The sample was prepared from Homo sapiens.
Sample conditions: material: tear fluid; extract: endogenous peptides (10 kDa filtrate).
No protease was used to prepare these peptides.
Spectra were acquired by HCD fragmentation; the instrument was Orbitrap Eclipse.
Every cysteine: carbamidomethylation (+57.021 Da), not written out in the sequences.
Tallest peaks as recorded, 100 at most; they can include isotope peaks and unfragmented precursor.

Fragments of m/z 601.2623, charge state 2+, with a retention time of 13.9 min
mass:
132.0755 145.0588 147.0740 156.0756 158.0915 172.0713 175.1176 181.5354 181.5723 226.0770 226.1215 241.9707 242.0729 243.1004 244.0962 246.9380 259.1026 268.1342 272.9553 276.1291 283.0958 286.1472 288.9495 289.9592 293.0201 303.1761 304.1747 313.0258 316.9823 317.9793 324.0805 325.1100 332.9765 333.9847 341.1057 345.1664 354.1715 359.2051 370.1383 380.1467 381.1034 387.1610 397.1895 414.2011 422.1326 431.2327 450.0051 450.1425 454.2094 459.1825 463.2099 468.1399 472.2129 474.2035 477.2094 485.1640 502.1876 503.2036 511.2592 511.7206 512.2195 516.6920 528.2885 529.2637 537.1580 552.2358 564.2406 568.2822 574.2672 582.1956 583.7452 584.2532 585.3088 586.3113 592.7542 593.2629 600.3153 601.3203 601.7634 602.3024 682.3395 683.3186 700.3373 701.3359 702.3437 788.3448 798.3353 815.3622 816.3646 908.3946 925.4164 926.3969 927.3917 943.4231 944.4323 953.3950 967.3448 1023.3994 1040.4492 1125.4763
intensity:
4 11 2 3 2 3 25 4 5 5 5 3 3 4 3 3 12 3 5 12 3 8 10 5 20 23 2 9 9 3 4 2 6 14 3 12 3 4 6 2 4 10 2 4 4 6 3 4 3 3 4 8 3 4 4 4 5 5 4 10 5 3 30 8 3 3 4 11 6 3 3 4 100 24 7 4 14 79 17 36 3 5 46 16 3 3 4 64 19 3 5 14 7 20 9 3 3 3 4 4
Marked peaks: {"585.3088": "y5", "815.3622": "y7", "700.3373": "y6", "528.2885": "y4", "175.1176": "y1", "586.3113": "y5 M+1", "303.1761": "y2", "943.4231": "y8", "816.3646": "y7 M+1", "701.3359": "y6 M+1", "926.3969": "y8-NH3", "259.1026": "b3", "568.2822": "y5-NH3", "145.0588": "b2", "387.1610": "b4", "944.4323": "y8 M+1", "286.1472": "y2-NH3", "592.7542": "precursor-NH3 2+", "370.1383": "b4-NH3", "431.2327": "y3", "502.1876": "b5", "925.4164": "y8-H2O", "511.2592": "y4-NH3", "463.2099": "y8-H2O 2+", "485.1640": "b5-NH3", "798.3353": "y7-NH3", "172.0713": "int GN", "702.3437": "y6 M+2", "472.2129": "y8 2+", "158.0915": "y1-NH3"}
Candidate sequences: {"SGNQDDGPQQR": "confident"}
Modified residues: none; Bonds covered: 9 of 10; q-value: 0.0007; Neutral mass: 1200.510 Da; Order not shown by the fragments: S1-G2